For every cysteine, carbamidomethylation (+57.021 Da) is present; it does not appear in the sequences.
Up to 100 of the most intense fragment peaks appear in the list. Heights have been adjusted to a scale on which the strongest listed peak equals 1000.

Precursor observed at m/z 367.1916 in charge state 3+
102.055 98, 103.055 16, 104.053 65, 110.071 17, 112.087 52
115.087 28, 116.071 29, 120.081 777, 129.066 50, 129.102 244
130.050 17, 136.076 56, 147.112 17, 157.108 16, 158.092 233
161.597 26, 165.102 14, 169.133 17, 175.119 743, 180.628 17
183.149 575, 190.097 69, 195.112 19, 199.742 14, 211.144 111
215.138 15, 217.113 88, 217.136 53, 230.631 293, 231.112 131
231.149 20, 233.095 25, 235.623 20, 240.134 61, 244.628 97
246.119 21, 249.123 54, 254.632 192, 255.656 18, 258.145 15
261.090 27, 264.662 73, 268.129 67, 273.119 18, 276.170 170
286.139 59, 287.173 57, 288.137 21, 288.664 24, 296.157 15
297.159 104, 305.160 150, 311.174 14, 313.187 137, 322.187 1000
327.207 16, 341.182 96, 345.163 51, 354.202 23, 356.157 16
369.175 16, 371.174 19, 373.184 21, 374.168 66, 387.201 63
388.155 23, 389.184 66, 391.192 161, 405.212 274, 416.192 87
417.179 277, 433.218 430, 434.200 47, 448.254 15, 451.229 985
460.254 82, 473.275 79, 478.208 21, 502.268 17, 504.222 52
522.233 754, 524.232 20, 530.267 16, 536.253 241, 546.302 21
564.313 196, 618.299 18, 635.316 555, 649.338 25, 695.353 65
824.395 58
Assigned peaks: y1 +R (175.12), y2 +F (322.19), y2++ (161.60), y3 +E (451.23), y4 +I (564.31), y5 +M (695.35), y6 +E (824.40), b2 +FK (276.17), b3 +E (405.21), b4 +M (536.25), b5 +I (649.34), y1-H2O (157.11), y1-NH3 (158.09), y2-NH3 (305.16), y3-H2O (433.22), y3-NH3 (434.20), y3-H2O++ (217.11), y4-H2O (546.30), b3-H2O (387.20), int(EM-CO) (233.10), int(KE-H2O) (240.13), int(KE) (258.15), int(EM) (261.09), int(KEM-H2O) (371.17), int(KEM) (389.18), int(KEMI) (502.27), immonium E (102.06), immonium M (104.05), immonium R-NH3 (112.09), immonium F (120.08)
Peptide call: FKEMIEFR (prob. 99%)
Mods: none
Calculated mass: 1098.5532 Da
Bonds covered: 6 of 7
Order taken from the database: F1-K2

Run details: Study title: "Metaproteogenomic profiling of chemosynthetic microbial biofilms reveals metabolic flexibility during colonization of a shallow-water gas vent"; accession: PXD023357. Conditions of this sample: organism: microbial mat metagenome (Epsilon- and Gammaproteobacteria); material: filamentous microbial biofilm; setting: shallow-water marine gas vent, about 3 m depth; extract: total protein, Laemmli buffer and urea, in-gel trypsin digest; method: label-free nanoLC-MS/MS, C18, Q Exactive HF, data-dependent acquisition. Cleavage enzyme: trypsin.